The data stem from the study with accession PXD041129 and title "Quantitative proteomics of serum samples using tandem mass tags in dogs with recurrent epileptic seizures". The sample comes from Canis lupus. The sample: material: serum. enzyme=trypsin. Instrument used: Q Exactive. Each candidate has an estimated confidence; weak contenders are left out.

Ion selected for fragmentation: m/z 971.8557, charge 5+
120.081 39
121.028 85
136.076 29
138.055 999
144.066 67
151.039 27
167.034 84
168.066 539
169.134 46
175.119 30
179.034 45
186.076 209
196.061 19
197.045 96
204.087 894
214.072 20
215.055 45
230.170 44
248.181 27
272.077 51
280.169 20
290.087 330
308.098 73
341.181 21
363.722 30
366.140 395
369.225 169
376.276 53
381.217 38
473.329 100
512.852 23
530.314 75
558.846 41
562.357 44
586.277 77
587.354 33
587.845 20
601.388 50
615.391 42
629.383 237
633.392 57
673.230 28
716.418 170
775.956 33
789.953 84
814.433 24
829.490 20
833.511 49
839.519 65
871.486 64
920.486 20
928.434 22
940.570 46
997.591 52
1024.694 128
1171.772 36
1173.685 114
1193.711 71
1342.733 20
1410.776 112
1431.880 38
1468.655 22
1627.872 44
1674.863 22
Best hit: unknown